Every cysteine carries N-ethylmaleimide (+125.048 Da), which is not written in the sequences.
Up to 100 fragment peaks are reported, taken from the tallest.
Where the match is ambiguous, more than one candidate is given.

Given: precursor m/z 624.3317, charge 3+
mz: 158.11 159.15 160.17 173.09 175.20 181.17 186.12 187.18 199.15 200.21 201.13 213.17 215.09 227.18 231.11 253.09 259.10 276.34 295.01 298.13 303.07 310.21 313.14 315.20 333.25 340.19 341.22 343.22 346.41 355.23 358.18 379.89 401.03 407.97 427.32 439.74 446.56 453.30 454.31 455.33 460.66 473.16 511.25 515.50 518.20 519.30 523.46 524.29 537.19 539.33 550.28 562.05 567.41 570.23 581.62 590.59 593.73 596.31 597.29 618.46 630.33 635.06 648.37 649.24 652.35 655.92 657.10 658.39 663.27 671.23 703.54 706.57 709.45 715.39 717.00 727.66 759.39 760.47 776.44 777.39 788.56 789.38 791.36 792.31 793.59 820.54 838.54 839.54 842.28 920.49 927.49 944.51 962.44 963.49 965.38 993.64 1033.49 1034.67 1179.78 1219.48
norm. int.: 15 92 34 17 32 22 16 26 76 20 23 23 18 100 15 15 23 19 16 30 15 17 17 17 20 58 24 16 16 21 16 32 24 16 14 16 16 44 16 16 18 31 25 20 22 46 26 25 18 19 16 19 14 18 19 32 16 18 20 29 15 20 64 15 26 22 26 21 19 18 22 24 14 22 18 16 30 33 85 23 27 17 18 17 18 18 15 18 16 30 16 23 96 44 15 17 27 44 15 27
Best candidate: [+42.0106]-ALLLAQWAWQEGSVTR, strong, 90%
Calculated monoisotopic mass: 1869.9737 Da | Cleavages seen: 10 of 15 | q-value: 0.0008 | Protein: Transducin beta-like protein 3 (TBL3, Q12788) | Position in protein: 87-102 | Taxon: Homo sapiens | Neutral mass: 1869.973 Da | Order not shown by the fragments: A1-L2, A5-Q6, G12-T15
Fragment ions: 158.11 -> y1-NH3, 159.15 -> imm(W), 175.20 -> y1, 199.15 -> a2, 227.18 -> b2, 259.10 -> y2-NH3, 340.19 -> b3, 358.18 -> y3-NH3, 453.30 -> b4, 454.31 -> b4+i, 455.33 -> b8^2, 519.30 -> y5, 618.46 -> p-H2O^3, 630.33 -> y6-H2O, 648.37 -> y6, 649.24 -> y6+i, 652.35 -> b6, 759.39 -> y7-NH3, 776.44 -> y7, 777.39 -> y7+i, 838.54 -> b7, 962.44 -> y8, 963.49 -> y8+i, 1033.49 -> y9

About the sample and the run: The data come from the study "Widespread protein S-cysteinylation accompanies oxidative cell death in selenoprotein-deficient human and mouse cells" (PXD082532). Species listed for the study: Homo sapiens and Mus musculus. Recorded for this sample: extract: in-gel tryptic digest. Cleavage enzyme: trypsin. Mass spectrometer: Orbitrap Fusion Lumos. Fragmentation method: HCD. Low-resolution MS/MS; allow 0.5 m/z on fragment masses.